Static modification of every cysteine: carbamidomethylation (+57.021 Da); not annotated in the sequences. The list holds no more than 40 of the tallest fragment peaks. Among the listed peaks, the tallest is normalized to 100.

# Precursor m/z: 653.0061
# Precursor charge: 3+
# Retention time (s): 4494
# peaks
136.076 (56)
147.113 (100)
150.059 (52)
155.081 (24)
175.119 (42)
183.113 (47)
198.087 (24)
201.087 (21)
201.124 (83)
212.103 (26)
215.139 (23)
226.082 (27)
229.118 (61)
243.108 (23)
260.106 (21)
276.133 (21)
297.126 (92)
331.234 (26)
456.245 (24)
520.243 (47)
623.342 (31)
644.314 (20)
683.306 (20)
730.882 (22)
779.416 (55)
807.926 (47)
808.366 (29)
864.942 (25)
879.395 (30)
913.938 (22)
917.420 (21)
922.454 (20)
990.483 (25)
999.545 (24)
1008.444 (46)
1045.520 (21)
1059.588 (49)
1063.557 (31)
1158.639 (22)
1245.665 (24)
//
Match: LDNGPNTSVTLNREDALK
Estimated confidence: secure
Mods: none
Intensity explained: 46%
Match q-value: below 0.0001
Organism: Caenorhabditis elegans
Order taken from the database: N6-T7, T10-D15, A16-L17
Assignments: y_1 at 147.113, int. GP at 155.081, a_2 at 201.124, int. PN at 212.103, int. TL at 215.139, b_2 at 229.118, y_3 at 331.234, y_11(2+) at 623.342, y_13(2+) at 730.882, y_14(2+) at 779.416, y_15(2+) at 807.926, y_16(2+) at 864.942, y_17-NH3(2+) at 913.938, y_17(2+) at 922.454, y_9 at 1059.588, y_10 at 1158.639, y_11 at 1245.665

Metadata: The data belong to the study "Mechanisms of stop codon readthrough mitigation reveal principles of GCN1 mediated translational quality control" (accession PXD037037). The study's record names Caenorhabditis elegans and Homo sapiens. Proteolysis was carried out with trypsin. Note that the data were acquired on Q Exactive HF with HCD fragmentation.